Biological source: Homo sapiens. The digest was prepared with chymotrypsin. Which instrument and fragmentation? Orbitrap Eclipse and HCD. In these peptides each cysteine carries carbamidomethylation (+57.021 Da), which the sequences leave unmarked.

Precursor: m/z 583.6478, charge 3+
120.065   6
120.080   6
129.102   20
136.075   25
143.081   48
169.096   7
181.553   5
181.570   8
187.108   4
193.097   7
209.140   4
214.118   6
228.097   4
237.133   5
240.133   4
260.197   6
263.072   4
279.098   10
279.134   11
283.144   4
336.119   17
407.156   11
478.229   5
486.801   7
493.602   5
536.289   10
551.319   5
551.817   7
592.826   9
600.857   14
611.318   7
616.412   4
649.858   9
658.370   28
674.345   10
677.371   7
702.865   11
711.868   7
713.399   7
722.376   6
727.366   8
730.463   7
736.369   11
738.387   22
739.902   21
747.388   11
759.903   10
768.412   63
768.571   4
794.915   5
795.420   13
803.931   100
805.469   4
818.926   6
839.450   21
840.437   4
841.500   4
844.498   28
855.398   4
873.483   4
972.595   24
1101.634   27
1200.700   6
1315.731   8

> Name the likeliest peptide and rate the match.
AAAGYDVEKNNSRIKL, probability 0.99

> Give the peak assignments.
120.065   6 [unassigned]
120.080   6 [unassigned]
129.102   20 [unassigned]
136.075   25 [imm. Y]
143.081   48 [b2]
169.096   7 [unassigned]
181.553   5 [unassigned]
181.570   8 [unassigned]
187.108   4 [unassigned]
193.097   7 [unassigned]
209.140   4 [unassigned]
214.118   6 [b3]
228.097   4 [unassigned]
237.133   5 [unassigned]
240.133   4 [unassigned]
260.197   6 [y2]
263.072   4 [unassigned]
279.098   10 [int. YD]
279.134   11 [unassigned]
283.144   4 [unassigned]
336.119   17 [int. GYD]
407.156   11 [int. AGYD]
478.229   5 [unassigned]
486.801   7 [y8 2+]
493.602   5 [unassigned]
536.289   10 [y14 3+]
551.319   5 [y9 2+]
551.817   7 [unassigned]
592.826   9 [unassigned]
600.857   14 [y10 2+]
611.318   7 [unassigned]
616.412   4 [y5]
649.858   9 [y11-NH3 2+]
658.370   28 [y11 2+]
674.345   10 [unassigned]
677.371   7 [unassigned]
702.865   11 [unassigned]
711.868   7 [unassigned]
713.399   7 [unassigned]
722.376   6 [unassigned]
727.366   8 [unassigned]
730.463   7 [y6]
736.369   11 [b14-H2O 2+]
738.387   22 [unassigned]
739.902   21 [y12 2+]
747.388   11 [unassigned]
759.903   10 [y13-NH3 2+]
768.412   63 [y13 2+]
768.571   4 [unassigned]
794.915   5 [unassigned]
795.420   13 [y14-NH3 2+]
803.931   100 [y14 2+]
805.469   4 [unassigned]
818.926   6 [unassigned]
839.450   21 [y15 2+]
840.437   4 [unassigned]
841.500   4 [unassigned]
844.498   28 [y7]
855.398   4 [unassigned]
873.483   4 [unassigned]
972.595   24 [y8]
1101.634   27 [y9]
1200.700   6 [y10]
1315.731   8 [y11]